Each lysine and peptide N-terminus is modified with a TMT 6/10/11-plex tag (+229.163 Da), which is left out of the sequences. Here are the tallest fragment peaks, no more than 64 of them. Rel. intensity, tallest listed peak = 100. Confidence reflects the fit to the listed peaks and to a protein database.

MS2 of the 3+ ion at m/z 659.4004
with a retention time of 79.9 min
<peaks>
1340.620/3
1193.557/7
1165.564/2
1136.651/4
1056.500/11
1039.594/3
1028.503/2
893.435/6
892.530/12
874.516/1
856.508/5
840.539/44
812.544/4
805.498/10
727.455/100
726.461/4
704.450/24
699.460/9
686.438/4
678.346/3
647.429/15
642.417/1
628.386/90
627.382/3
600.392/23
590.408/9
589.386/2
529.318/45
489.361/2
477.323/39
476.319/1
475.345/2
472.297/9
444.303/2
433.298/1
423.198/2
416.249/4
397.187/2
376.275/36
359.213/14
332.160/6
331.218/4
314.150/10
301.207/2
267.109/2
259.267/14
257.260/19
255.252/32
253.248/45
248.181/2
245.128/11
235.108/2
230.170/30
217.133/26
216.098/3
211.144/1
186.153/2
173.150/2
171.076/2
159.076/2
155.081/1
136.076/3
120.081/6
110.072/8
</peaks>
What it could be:
#1 ELGVVLPFSTGGLTK (0.99)
Molecular formula: C86[13C]8H156N18[15N]2O25
Mass error: +1.7 ppm
Matched intensity: 75%
Protein match: Serpin domain-containing protein (KIW84_051541, A0A9D4WMC9)
Residues: 295-309
Taxon: Pisum sativum
Measured neutral mass: 1975.179 Da
Fragment matches:
| m/z | ion |
|---|---|
| 376.275 | y1 |
| 477.323 | y2 |
| 590.408 | y3 |
| 647.429 | y4 |
| 704.450 | y5 |
| 805.498 | y6 |
| 892.530 | y7 |
| 1039.594 | y8 |
| 1136.651 | y9 |
| 359.213 | b1 |
| 472.297 | b2 |
| 529.318 | b3 |
| 628.386 | b4 |
| 727.455 | b5 |
| 840.539 | b6 |
| 686.438 | y5-H2O |
| 874.516 | y7-H2O |
| 331.218 | a1 |
| 444.303 | a2 |
| 600.392 | a4 |
| 699.460 | a5 |
| 812.544 | a6 |
| 159.076 | internal-TG |
| 211.144 | internal-LP |
| 216.098 | internal-TGG |
| 217.133 | internal-PF-CO |
| 235.108 | internal-FS |
| 245.128 | internal-PF |
| 314.150 | internal-PFS-H2O |
| 332.160 | internal-PFS |
| 120.081 | immonium F |
| 230.170 | whole tag |

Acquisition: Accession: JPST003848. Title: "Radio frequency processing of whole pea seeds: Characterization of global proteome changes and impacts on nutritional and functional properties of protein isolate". Sample organism: Lathyrus oleraceus subsp. oleraceus. Sample details: material: seed protein isolate. Digestion was done with trypsin. Data were collected on Q Exactive.